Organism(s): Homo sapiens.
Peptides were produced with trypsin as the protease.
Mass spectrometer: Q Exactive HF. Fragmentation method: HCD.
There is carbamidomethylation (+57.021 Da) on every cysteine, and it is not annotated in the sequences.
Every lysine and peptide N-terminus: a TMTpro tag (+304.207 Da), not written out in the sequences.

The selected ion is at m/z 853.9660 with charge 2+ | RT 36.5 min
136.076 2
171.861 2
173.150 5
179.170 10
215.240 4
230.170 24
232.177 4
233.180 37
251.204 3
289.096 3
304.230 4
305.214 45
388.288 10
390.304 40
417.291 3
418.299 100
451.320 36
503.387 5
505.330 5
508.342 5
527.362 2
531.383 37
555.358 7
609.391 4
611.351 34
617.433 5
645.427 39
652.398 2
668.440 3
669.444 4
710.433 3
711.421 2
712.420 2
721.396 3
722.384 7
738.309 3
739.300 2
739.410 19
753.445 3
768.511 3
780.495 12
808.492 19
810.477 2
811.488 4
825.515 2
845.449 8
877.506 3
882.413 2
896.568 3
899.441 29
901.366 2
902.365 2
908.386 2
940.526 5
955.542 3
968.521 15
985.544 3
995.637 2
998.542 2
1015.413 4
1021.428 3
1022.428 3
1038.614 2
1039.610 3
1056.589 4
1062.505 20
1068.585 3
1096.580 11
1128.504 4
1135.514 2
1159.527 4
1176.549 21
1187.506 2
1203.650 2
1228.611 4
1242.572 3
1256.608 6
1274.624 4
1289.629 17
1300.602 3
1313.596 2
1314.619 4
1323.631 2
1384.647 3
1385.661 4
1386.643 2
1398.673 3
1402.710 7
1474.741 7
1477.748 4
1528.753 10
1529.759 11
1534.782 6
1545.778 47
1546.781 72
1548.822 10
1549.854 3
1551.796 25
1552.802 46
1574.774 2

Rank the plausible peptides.
LLNYCQCK (confidence 0.99)

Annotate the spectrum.
mz,ion
136.076,immonium Y
289.096,int CQ
305.214,whole tag
390.304,a1
418.299,b1
451.320,y1
503.387,a2
531.383,b2
611.351,y2
617.433,a3
645.427,b3
721.396,y3-H2O
722.384,y3-NH3
739.410,y3
780.495,a4
808.492,b4
845.449,precursor-NH3²⁺
882.413,y4-NH3
899.441,y4
940.526,a5
968.521,b5
1062.505,y5
1068.585,a6
1096.580,b6
1159.527,y6-NH3
1176.549,y6
1228.611,a7
1256.608,b7
1289.629,y7

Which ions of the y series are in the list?
y1, y2, y3, y4, y5, y6 and y7.

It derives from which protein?
AH receptor-interacting protein (AIP, O00170), residues 234 to 241.

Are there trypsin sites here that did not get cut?
The peptide contains none.

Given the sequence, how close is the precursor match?
Compared with the calculated m/z (853.9643), the error amounts to +2.0 ppm.